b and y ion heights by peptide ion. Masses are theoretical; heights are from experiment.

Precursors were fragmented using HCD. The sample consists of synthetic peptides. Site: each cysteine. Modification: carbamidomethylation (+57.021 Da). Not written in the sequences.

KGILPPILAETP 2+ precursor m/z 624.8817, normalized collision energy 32
116.071 100 y1
186.124 1 b2
217.118 41 y2
299.208 6 b3
303.702 5 b6^2+
360.244 3 b7^2+
412.292 36 b4
416.786 18 b8^2+
452.305 23 b9^2+
509.345 7 b5
516.826 2 b10^2+
567.350 8 b11^2+
606.397 2 b6
719.481 40 b7
832.565 38 b8
837.472 5 y8
903.603 29 b9
1032.645 32 b10
1133.693 23 b11

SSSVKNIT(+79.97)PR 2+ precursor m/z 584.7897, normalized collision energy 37
175.071 7 b2
175.119 16 y1
262.103 8 b3
272.172 100 y2
361.172 3 b4
404.707 4 y6^2+
453.186 2 y3
603.310 5 b6
680.313 7 y5
716.394 3 b7
808.408 8 y6

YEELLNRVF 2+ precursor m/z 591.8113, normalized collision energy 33
166.086 39 y1
265.155 5 y2
293.113 53 b2
421.256 8 y3
422.156 29 b3
459.738 8 b7^2+
509.272 6 b8^2+
535.299 36 y4
648.383 58 y5
761.467 43 y6
890.509 100 y7
918.468 12 b7
1017.536 6 b8
1019.552 23 y8

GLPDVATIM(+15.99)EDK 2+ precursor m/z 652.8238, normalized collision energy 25
171.113 2 b2
383.193 2 b4
482.261 2 b5
538.218 2 y4
567.771 100 y10^2+
651.302 2 y5
752.349 5 y6
823.387 9 y7
922.455 4 y8
1037.482 3 y9
1134.535 5 y10

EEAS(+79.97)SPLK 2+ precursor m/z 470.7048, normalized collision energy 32
147.113 100 y1
259.092 12 b2
260.197 21 y2
357.250 98 y3
444.282 23 y4
611.280 8 y5

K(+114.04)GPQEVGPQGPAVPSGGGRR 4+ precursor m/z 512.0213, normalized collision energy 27
175.119 2 y1
300.167 3 b2
318.514 10 y10^3+
327.664 3 b5^2+
337.521 2 y11^3+
343.688 12 y7^2+
377.198 1 b6^2+
393.222 5 y8^2+
405.709 3 b7^2+
412.558 61 y13^3+
428.741 5 y9^2+
431.565 24 y14^3+
454.235 3 b8^2+
464.588 4 y15^3+
477.267 68 y10^2+
505.778 100 y11^2+
507.602 1 y16^3+
518.265 4 b9^2+
525.278 7 b4
546.775 5 b10^2+
550.289 2 y17^3+
569.807 24 y12^2+
582.640 3 y18^3+
618.334 49 y13^2+
646.845 56 y14^2+
654.321 29 b5
686.369 8 y7
696.379 6 y15^2+
753.389 29 b6
760.900 2 y16^2+
810.410 32 b7
1035.522 2 b9
1092.543 2 b10

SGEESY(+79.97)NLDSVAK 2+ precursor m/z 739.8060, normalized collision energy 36
145.061 75 b2
147.113 50 y1
218.150 100 y2
274.103 72 b3
317.218 22 y3
403.146 16 b4
404.250 93 y4
519.277 85 y5
538.737 9 y9^2+
632.361 44 y6
746.404 60 y7
847.251 4 b7
960.335 3 b8
989.434 41 y8
1076.466 85 y9
1205.509 10 y10

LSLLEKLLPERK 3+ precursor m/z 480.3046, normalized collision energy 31
147.113 7 y1
201.123 32 b2
314.207 10 b3
442.290 8 y7^2+
506.811 30 y8^2+
529.309 4 y4
556.334 13 b5
563.353 48 y9^2+
619.895 62 y10^2+
642.393 3 y5
663.411 100 y11^2+
883.572 18 y7
1012.615 14 y8
1125.699 3 y9

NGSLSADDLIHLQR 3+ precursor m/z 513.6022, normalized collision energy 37
172.072 25 b2
175.119 18 y1
259.104 11 b3
277.164 23 y4^2+
303.178 22 y2
333.706 9 y5^2+
390.248 5 y6^2+
416.262 39 y3
447.761 11 y7^2+
505.275 12 y8^2+
540.793 11 y9^2+
553.320 100 y4
584.309 21 y10^2+
640.852 4 y11^2+
666.405 49 y5
779.489 20 y6
894.516 21 y7
1009.543 25 y8
1080.580 16 y9
1167.612 18 y10

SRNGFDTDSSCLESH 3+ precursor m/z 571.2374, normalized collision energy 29
156.077 70 y1
243.109 55 y2
244.140 10 b2
281.640 2 b5^2+
323.137 23 y5^2+
339.154 17 b6^2+
358.183 8 b3
366.653 14 y6^2+
372.151 51 y3
389.678 20 b7^2+
410.169 8 y7^2+
415.205 17 b4
447.191 17 b8^2+
485.235 63 y4
490.707 11 b9^2+
518.206 2 y9^2+
562.273 51 b5
614.238 2 b11^2+
645.266 66 y5
677.300 100 b6
732.298 53 y6
778.348 21 b7
819.330 54 y7
893.375 45 b8
934.357 29 y8
980.407 10 b9
1035.405 5 y9
1067.439 7 b10
1150.432 2 y10
1227.469 2 b11

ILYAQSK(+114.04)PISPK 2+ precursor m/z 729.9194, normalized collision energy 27
147.113 10 y1
227.175 84 b2
244.166 49 y2
331.198 41 y3
390.239 43 b3
461.276 14 b4
499.785 13 y8^2+
535.304 21 y9^2+
541.334 94 y5
589.334 11 b5
616.835 100 y10^2+
673.377 36 y11^2+
783.472 32 y6
870.504 99 y7
918.504 20 b7
998.563 75 y8
1069.600 92 y9
1128.641 17 b9
1215.673 15 b10
1232.663 77 y10

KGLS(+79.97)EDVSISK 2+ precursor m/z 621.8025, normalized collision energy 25
147.113 36 y1
234.145 100 y2
299.208 8 b3
347.229 19 y3
434.261 24 y4
533.329 39 y5
710.276 28 b6
777.399 23 y7
809.344 23 b7
896.376 13 b8
944.397 14 y8
1009.460 39 b9
1096.492 14 b10
1114.503 39 y10

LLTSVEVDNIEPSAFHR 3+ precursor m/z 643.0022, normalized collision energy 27
175.119 9 y1
227.175 47 b2
312.178 5 y2
328.223 8 b3
357.688 29 y6^2+
415.255 2 b4
459.246 5 y3
514.324 3 b5
530.283 23 y4
593.286 4 y10^2+
617.315 6 y5
707.341 14 y12^2+
714.368 100 y6
756.876 10 y13^2+
800.392 16 y14^2+
843.411 43 y7
850.916 60 y15^2+
857.461 2 b8
956.495 6 y8
971.504 9 b9
1070.538 7 y9
1084.589 2 b10
1185.565 14 y10
1284.633 3 y11
1413.676 3 y12